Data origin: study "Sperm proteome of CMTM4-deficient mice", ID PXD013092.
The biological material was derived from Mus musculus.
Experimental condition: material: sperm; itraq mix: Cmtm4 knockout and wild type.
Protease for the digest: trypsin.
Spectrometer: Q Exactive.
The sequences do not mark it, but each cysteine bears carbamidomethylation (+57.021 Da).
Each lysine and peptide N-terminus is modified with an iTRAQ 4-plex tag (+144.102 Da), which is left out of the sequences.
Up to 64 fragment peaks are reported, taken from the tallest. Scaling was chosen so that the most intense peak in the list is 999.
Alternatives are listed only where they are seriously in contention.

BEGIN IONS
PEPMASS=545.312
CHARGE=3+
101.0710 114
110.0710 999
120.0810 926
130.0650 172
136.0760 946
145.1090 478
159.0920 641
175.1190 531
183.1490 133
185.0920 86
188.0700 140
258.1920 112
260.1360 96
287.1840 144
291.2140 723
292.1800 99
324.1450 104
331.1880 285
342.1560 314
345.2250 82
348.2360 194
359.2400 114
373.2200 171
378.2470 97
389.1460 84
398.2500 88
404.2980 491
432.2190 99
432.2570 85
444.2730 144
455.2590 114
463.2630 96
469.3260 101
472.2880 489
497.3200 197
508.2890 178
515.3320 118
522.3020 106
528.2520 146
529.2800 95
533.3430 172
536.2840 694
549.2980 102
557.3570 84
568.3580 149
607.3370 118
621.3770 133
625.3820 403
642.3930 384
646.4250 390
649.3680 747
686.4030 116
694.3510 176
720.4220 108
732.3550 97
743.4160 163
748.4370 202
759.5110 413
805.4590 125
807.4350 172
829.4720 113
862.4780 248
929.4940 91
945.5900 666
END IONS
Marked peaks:
175.1190 → y1
472.2880 → y4
642.3930 → y6
805.4590 → y7
862.4780 → y8
287.1840 → b2
497.3200 → b4
568.3580 → b5
625.3820 → b6
829.4720 → b8
455.2590 → y4-17
469.3260 → a4
120.0810 → Imm-F
136.0760 → Imm-Y
145.1090 → tag ion
Peptide call: AAPLAGFGYGLPISR, confident
PTMs: only the fixed ones
Chemical formula: C74[13C]3H120N19[15N]O19
Theoretical neutral mass: 1632.9110 Da
Protein: [Pyruvate dehydrogenase (acetyl-transferring)] kinase isozyme 3, mitochondrial (Pdk3, Q922H2)
Taxon: Mus musculus
Order not fixed by the main ion series: A1-A2, P3-L4, G10-L11, P12-S14